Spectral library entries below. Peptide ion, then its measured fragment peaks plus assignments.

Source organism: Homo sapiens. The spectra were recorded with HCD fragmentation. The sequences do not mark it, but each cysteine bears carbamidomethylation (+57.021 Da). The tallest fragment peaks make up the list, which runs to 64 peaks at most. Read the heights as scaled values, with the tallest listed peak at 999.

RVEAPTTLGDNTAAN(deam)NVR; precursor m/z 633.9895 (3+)
110.071 = 99 / 120.080 = 84 = b2-NH3 2+ / 129.102 = 213 / 133.042 = 62 / 136.076 = 130
145.096 = 68 = int TA-CO / 169.133 = 53 / 173.092 = 55 = int TA / 173.128 = 55 / 175.119 = 252 = y1
187.143 = 109 = int TL-CO / 203.102 = 59 = int TT / 215.139 = 52 = int TL / 216.097 = 105 = int NT / 230.077 = 80 = int DN
235.106 = 68 / 264.134 = 62 / 274.186 = 60 = y2 / 287.098 = 54 = int GDN / 318.674 = 58 = b6-H2O 2+
360.194 = 295 / 369.198 = 249 = b7-H2O 2+ / 385.217 = 153 = b3 / 388.229 = 296 = y3 / 402.740 = 116
421.710 = 62 = y8-H2O 2+ / 425.741 = 55 = b8-H2O 2+ / 456.255 = 418 = b4 / 503.258 = 176 = y4 / 503.792 = 999
571.316 = 87 / 573.308 = 147 / 574.293 = 496 = y5 / 601.812 = 117 / 610.323 = 61
619.312 = 101 = b12-H2O 2+ / 628.313 = 102 = b12 2+ / 644.346 = 154 / 645.330 = 650 = y6 / 654.356 = 235 = b6
661.326 = 51 / 691.331 = 77 / 693.364 = 56 / 711.379 = 130 / 727.403 = 104 = a7
737.392 = 447 = b7-H2O / 746.377 = 190 = y7 / 755.403 = 689 = b7 / 840.491 = 126 = a8 / 842.409 = 110 = y8-H2O
843.400 = 84 = y8-NH3 / 851.311 = 61 / 860.424 = 174 = y8 / 868.483 = 244 = b8 / 925.505 = 162 = b9
957.437 = 60 = y9-H2O / 958.432 = 64 = y9-H2O isotope / 975.448 = 141 = y9 / 1014.459 = 160 = y10-H2O / 1015.444 = 258 = y10-NH3
1031.475 = 52 / 1032.469 = 361 = y10 / 1040.534 = 199 = b10 / 1154.580 = 54 = b11
Confidence: 95%

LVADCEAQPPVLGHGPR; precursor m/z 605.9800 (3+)
110.071 = 149 = imm H / 120.081 = 154 / 126.055 = 40 / 129.102 = 356 / 130.086 = 97
133.043 = 114 = imm C(cam) / 133.060 = 55 / 136.075 = 320 / 147.112 = 108 / 159.076 = 42 = int AD-CO
169.133 = 35 / 173.091 = 34 / 175.119 = 136 = y1 / 183.148 = 39 / 185.164 = 999 = a2
187.071 = 44 = int AD / 187.107 = 68 / 199.071 = 51 / 200.103 = 42 = int AQ / 213.159 = 368 = b2
240.133 = 51 / 244.093 = 47 / 249.159 = 43 / 276.064 = 57 = int DC / 290.079 = 94 = int CE
329.193 = 62 = y3 / 347.101 = 53 = int ADC / 361.116 = 91 = int CEA / 385.134 = 38 / 405.106 = 65 = int DCE
416.742 = 71 = y8 2+ / 428.262 = 24 / 465.269 = 403 = y9 2+ / 476.143 = 78 = int ADCE / 476.233 = 49
497.568 = 291 / 516.574 = 53 / 520.291 = 24 / 520.786 = 54 = y10-NH3 2+ / 523.272 = 104 = y5
530.770 = 45 / 547.182 = 95 / 566.290 = 165 / 569.608 = 55 / 588.346 = 67
599.371 = 46 / 623.802 = 86 / 636.357 = 89 = y6 / 659.383 = 80 / 697.319 = 47
713.846 = 52 / 730.417 = 47 / 742.362 = 57 / 770.869 = 487 / 774.358 = 41
794.361 = 24 / 802.385 = 53 = y15 2+ / 802.868 = 369 / 820.402 = 39 / 832.478 = 198 = y8
929.529 = 719 = y9 / 1041.564 = 33 / 1057.587 = 58 = y10 / 1128.623 = 40 = y11
Confidence: 99%

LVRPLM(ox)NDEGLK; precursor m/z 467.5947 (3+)
120.081 = 62 / 129.103 = 376 = y1-H2O / 130.087 = 262 = y1-NH3 / 136.076 = 122 / 147.114 = 613 = y1
157.134 = 51 / 185.166 = 778 = a2 / 213.161 = 140 = b2 / 239.152 = 166 / 256.177 = 119 = int VR
260.199 = 78 = y2 / 273.067 = 55 / 276.207 = 413 / 302.102 = 53 = int DEG / 310.178 = 135
317.221 = 318 = y3 / 340.237 = 51 / 346.183 = 57 / 363.723 = 133 = b6 2+ / 369.264 = 209 = b3
392.970 = 71 / 407.898 = 53 / 422.930 = 76 / 423.262 = 140 / 428.254 = 198 = y4-H2O
446.263 = 778 = y4 / 454.986 = 184 / 459.267 = 76 / 505.259 = 60 / 514.280 = 132 = int RPLM(ox)
530.779 = 284 / 551.408 = 130 = a5 / 554.298 = 176 / 561.290 = 157 = y5 / 562.812 = 731 = y10-CH4SO 2+
579.402 = 633 = b5 / 580.317 = 63 / 585.808 = 62 = y10-H2O 2+ / 586.302 = 153 = y10-NH3 2+ / 594.810 = 961 = y10 2+
603.837 = 121 / 612.346 = 801 = y11-CH4SO 2+ / 619.799 = 121 / 630.379 = 53 / 635.832 = 237 = y11-NH3 2+
644.345 = 999 = y11 2+ / 658.315 = 54 = y6-NH3 / 675.338 = 584 = y6 / 679.359 = 55 / 726.446 = 67
743.353 = 110 / 768.431 = 151 / 778.419 = 60 / 842.427 = 110 / 865.424 = 57
907.474 = 50 / 929.424 = 55 / 964.486 = 58 / 968.511 = 52 = y9-CH4SO / 1032.507 = 135 = y9
1060.547 = 55 / 1077.571 = 60 = b10-CH4SO / 1141.573 = 74 = b10 / 1353.985 = 53
Confidence: 99%